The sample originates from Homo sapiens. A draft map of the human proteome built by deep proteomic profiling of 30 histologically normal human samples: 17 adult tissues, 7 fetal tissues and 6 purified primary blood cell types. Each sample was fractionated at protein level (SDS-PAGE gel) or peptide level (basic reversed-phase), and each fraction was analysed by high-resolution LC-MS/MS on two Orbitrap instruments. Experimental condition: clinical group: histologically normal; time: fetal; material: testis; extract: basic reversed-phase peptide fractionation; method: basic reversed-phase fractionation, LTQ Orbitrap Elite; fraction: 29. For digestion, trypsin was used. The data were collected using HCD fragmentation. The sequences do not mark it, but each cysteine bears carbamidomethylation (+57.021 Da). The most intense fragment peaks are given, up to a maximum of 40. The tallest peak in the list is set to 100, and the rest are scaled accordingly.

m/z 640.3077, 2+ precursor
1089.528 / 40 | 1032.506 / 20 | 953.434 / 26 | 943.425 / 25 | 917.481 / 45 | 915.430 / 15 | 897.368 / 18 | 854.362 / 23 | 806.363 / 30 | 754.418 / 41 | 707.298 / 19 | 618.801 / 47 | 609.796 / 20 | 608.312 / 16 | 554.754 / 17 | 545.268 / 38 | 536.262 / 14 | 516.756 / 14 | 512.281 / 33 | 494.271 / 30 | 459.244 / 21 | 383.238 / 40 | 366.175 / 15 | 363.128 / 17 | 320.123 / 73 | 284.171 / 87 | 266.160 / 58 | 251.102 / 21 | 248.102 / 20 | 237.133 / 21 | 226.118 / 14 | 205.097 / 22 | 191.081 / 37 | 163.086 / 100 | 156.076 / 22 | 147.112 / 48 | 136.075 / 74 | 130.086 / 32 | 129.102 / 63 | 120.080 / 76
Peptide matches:
  (+43.01)-FGDYNKEVHK	confident, 99%
Monoisotopic mass: 1278.5993 Da; Mass error: +1.2 ppm; Intensity explained: 72%; Bonds covered: 8 of 9; Species: Homo sapiens; Residues whose order the peaks leave open: N5-K6
Peak labels:
120.080 → F immonium
129.102 → y(1)-H2O
130.086 → y(1)-NH3
136.075 → Y immonium
147.112 → y(1)
163.086 → a(1)
191.081 → b(1)
237.133 → internal VH
248.102 → b(2)
266.160 → y(2)-H2O
284.171 → y(2)
363.128 → b(3)
366.175 → internal EVH
383.238 → y(3)
459.244 → y(7)^2
494.271 → y(4)-H2O
512.281 → y(4)
516.756 → y(8)^2
536.262 → y(9)-H2O^2
545.268 → y(9)^2
754.418 → y(6)
897.368 → b(7)
917.481 → y(7)
1032.506 → y(8)
1089.528 → y(9)